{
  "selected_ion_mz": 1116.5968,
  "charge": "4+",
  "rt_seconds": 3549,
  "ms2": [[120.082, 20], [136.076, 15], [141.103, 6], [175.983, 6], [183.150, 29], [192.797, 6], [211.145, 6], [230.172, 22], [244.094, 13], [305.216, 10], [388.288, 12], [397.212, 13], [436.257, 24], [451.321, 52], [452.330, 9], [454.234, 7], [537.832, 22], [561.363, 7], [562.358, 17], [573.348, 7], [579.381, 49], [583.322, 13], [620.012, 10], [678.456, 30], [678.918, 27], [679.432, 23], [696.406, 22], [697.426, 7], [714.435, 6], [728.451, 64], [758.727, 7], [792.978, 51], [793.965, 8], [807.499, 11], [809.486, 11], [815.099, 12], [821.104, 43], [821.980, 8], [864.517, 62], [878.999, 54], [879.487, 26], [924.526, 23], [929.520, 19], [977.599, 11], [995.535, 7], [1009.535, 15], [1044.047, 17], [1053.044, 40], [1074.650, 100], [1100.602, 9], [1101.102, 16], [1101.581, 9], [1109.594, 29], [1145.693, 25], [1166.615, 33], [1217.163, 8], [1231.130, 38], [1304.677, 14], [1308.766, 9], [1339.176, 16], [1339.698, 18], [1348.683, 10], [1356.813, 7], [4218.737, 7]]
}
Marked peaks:
- 120.082: immonium F
- 136.076: immonium Y
- 183.150: internal-PI-CO
- 211.145: internal-PI
- 244.094: internal-NE
- 305.216: whole tag
- 397.212: internal-PIGE
- 436.257: b1
- 451.321: y1
- 537.832: y7 2+
- 562.358: y2-NH3
- 573.348: y8 2+
- 579.381: y2
- 583.322: b2
- 678.456: y3
- 678.918: b6 2+
- 696.406: b3
- 728.451: b7 2+
- 792.978: b8 2+
- 807.499: y4
- 809.486: b4
- 864.517: y5
- 878.999: b10 2+
- 924.526: b5
- 929.520: b11 2+
- 977.599: y6
- 1009.535: b12 2+
- 1044.047: b13-H2O 2+
- 1053.044: b13 2+
- 1074.650: y7
- 1100.602: b14-H2O 2+
- 1101.102: b14-H2O 2+ isotope
- 1109.594: b14 2+
- 1145.693: y8
- 1166.615: b15 2+
- 1231.130: b16 2+
- 1304.677: b17 2+
- 1308.766: y9
- 1339.176: b18-H2O 2+
- 1356.813: b6
Top hit: (+304.21)-MFILDK(+304.21)VEGDTC(+57.02)SLNEFSITGSTYAPIGEVQK(+304.21) at M+1 [90%]
Modifications: a TMTpro tag on the N-terminus, a TMTpro tag on K6, carbamidomethylation on C12 and a TMTpro tag on K32; Chemical formula: C180[13C]21H320N40[15N]6O62S2; Backbone bonds with an ion: 25 of 31; Measured neutral mass: 4462.358 Da (M+1 peak); Order not shown by the fragments: G9-D10, S18-T23

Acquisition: The biological material was derived from Mus musculus. Conditions of this sample: material: medial prefrontal cortex. The digestion used trypsin. The spectra were recorded on Orbitrap Fusion Lumos.